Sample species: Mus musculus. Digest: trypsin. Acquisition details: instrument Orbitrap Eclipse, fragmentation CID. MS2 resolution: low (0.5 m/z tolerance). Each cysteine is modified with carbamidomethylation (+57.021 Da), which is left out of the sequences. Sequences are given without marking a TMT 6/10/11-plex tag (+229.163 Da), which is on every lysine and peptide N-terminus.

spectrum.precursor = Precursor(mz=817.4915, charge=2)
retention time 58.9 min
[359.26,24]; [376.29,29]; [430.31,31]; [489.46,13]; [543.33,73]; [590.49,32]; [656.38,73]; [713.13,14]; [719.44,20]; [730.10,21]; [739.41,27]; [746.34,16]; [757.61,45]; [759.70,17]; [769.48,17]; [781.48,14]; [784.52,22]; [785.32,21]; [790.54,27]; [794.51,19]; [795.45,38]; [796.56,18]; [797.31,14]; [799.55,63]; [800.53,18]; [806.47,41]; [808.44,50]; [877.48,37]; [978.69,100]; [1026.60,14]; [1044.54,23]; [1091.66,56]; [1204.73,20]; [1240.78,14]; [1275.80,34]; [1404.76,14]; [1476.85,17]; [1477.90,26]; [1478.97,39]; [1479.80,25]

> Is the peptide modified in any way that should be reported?
No reportable modification.

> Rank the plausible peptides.
EALITASETLK
Confidence: 99%
Other possibilities: none found

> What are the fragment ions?
ion	m/z
y1	376.29
y2	489.46
y3	590.49
y4	719.44
y5	806.47
y6	877.48
y7	978.69
y8	1091.66
y9	1204.73
y10	1275.80
b1	359.26
b2	430.31
b3	543.33
b4	656.38
b5	757.61
b8	1044.54
b5-H2O	739.41
b8-H2O	1026.60
b10-H2O	1240.78
precursor-H2O²⁺	808.44

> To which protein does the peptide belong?
Structural maintenance of chromosomes protein 4 (Smc4, Q8CG47), residues 523 to 533.

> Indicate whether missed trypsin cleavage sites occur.
Missed sites: 0.

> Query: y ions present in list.
y1, y2, y3, y4, y5, y6, y7, y8, y9 and y10.

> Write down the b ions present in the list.
b1, b2, b3, b4, b5 and b8.